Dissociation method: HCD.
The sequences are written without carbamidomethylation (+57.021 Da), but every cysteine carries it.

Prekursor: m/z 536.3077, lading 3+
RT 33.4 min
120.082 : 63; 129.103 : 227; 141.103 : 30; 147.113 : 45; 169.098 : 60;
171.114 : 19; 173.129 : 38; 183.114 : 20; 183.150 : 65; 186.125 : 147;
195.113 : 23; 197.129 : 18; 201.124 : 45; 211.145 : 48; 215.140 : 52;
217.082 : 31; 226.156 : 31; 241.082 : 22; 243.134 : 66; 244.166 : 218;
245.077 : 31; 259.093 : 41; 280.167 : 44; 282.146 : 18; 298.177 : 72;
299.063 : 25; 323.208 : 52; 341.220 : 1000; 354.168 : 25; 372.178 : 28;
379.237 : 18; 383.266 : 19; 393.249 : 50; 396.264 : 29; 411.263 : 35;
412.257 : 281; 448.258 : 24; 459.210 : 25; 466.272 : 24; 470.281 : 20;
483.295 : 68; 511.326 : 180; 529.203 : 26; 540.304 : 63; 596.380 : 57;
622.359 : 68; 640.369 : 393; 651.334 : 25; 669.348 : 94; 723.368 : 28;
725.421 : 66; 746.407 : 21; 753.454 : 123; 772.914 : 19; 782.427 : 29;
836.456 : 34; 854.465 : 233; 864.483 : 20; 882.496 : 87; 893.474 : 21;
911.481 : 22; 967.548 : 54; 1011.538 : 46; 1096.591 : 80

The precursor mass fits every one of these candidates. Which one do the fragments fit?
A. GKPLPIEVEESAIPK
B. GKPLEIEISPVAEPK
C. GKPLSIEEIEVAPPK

Best fit: C
b and y ion matches: 4 for A, 6 for B and 18 for C.

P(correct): 99%
Ion assignments: y(1)-H2O = 129.103; y(1) = 147.113; b(2)-NH3 = 169.098; y(3)^2 = 171.114; int LS-CO = 173.129; int LS-H2O = 183.114; int PL-CO = 183.150; b(2) = 186.125; int PP = 195.113; int LS = 201.124; int PL = 211.145; int IE-CO = 215.140; y(2)-H2O = 226.156; int EE-H2O = 241.082; int IE = 243.134; y(2) = 244.166; int EE = 259.093; int PLS-H2O = 280.167; int PLS = 298.177; y(3)-H2O = 323.208; y(3) = 341.220; int IEE-H2O = 354.168; int IEE = 372.178; b(4)-NH3 = 379.237; b(4) = 396.264; int PLSI = 411.263; y(4) = 412.257; int SIEE = 459.210; b(5)-NH3 = 466.272; b(5) = 483.295; y(5) = 511.326; int PLSIE = 540.304; b(6) = 596.380; y(6)-H2O = 622.359; y(6) = 640.369; int PLSIEE = 669.348; b(7) = 725.421; y(7) = 753.454; b(8)-H2O = 836.456; b(8) = 854.465; y(8)-H2O = 864.483; y(8) = 882.496; b(9) = 967.548; y(9) = 1011.538; b(10) = 1096.591